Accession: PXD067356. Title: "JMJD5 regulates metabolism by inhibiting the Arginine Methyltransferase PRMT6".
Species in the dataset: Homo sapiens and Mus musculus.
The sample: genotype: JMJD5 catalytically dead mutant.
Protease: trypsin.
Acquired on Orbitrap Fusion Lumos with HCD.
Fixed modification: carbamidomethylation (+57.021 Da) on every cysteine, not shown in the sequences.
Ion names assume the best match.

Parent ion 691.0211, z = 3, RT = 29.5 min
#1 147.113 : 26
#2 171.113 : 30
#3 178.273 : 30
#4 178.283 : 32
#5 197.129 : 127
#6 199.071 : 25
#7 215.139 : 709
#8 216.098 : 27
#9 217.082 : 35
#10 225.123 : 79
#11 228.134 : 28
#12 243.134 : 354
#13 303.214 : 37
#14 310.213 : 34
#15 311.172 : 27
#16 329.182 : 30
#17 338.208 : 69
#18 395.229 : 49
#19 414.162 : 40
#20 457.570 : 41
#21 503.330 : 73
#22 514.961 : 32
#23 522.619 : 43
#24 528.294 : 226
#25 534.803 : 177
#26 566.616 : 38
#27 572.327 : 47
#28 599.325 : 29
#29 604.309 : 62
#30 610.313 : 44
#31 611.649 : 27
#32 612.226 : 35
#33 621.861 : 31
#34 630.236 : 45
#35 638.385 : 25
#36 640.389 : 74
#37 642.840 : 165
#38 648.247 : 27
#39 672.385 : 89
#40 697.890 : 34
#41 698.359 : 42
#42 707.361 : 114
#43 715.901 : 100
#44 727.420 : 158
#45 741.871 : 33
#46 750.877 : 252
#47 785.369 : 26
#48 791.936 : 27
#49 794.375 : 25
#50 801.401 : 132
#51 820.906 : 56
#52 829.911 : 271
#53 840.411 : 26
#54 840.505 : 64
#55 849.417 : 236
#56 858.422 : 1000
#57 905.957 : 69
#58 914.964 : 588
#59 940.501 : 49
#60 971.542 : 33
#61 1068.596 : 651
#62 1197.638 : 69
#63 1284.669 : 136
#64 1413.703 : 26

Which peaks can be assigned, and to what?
[(147.11, "y1"), (171.11, "internal-IG"), (199.07, "internal-SE-H2O"), (215.14, "a2"), (216.10, "internal-GGT"), (217.08, "internal-SE"), (225.12, "b2-H2O"), (228.13, "internal-IGG"), (243.13, "b2"), (303.21, "y2"), (329.18, "internal-IGGT"), (338.21, "b3-H2O"), (395.23, "b4-H2O"), (503.33, "y4"), (534.80, "y9++"), (599.33, "y10++"), (610.31, "y17+++"), (640.39, "y5"), (642.84, "y11++"), (698.36, "y12-H2O++"), (707.36, "y12++"), (727.42, "y6"), (741.87, "y13-H2O++"), (750.88, "y13++"), (801.40, "y14++"), (820.91, "y15-H2O++"), (829.91, "y15++"), (840.51, "y7"), (849.42, "y16-H2O++"), (858.42, "y16++"), (905.96, "y17-H2O++"), (914.96, "y17++"), (971.54, "y8"), (1068.60, "y9"), (1197.64, "y10"), (1284.67, "y11"), (1413.70, "y12")]

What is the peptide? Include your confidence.
#1 EIIGGTSESEPMLSHTVRK, 0.99